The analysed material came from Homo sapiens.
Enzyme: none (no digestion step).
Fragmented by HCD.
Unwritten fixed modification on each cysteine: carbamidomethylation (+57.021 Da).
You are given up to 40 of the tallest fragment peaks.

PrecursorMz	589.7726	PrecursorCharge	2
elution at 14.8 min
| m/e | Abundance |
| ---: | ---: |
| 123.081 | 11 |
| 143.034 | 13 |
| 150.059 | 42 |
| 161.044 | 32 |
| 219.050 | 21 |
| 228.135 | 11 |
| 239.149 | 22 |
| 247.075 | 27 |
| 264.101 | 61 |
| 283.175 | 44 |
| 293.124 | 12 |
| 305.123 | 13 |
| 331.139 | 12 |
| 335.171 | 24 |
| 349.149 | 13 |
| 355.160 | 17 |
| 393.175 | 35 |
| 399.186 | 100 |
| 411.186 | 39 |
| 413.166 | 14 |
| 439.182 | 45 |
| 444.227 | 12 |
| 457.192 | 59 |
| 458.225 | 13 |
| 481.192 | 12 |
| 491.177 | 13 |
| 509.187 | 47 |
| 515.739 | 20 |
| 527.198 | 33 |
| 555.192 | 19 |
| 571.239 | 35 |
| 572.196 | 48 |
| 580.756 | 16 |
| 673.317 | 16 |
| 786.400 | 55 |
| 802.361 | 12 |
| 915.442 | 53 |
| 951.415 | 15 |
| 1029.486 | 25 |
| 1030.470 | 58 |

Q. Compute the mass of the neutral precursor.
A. From (m/z − 1.00728) × 2 we get 1177.531 Da.

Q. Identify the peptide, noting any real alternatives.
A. GGLSKDDIENM
Est. probability: 99%
Competing matches: none

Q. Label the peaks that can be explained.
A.
264.10  y2
786.40  b8
915.44  b9
150.06  y1
247.08  y2-NH3
1029.49  b10
673.32  b7
951.42  y8
458.23  b9 2+
228.14  b3

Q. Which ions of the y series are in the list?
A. y1, y2 and y8.